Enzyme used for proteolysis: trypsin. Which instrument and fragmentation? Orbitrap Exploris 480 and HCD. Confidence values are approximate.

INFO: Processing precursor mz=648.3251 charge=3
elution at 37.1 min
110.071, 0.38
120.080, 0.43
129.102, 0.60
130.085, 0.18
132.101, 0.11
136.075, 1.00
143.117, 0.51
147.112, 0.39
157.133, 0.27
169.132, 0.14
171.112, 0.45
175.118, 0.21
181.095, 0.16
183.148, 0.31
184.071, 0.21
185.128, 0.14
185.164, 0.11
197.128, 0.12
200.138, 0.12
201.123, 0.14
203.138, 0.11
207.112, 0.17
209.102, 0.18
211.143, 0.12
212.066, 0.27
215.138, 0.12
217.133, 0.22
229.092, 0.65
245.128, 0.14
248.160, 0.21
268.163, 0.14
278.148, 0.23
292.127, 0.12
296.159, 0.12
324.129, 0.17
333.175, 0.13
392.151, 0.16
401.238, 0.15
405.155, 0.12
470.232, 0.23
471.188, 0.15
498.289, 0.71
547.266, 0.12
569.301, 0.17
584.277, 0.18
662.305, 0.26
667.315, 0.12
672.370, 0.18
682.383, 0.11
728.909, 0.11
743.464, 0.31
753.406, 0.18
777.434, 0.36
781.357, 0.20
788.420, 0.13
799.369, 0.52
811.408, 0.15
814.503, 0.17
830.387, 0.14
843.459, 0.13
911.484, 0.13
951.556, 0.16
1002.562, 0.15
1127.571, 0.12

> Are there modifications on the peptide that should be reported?
Yes, namely carbamidomethylation on C6.

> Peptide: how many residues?
Length: 18 residues.

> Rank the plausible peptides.
1. GILPFC(cam)QDTGTAIVHGEK (confidence 99%)

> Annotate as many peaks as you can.
110.071 is imm H, 120.080 is imm F, 129.102 is y1-H2O, 130.085 is y1-NH3, 143.117 is a2, 147.112 is y1, 171.112 is b2, 324.129 is internal HGE, 333.175 is y3, 405.155 is internal PFC(cam), 470.232 is y4, 569.301 is y5, 682.383 is y6, 799.369 is b7-NH3, 830.387 is y15(2+), 911.484 is y9, 1127.571 is y11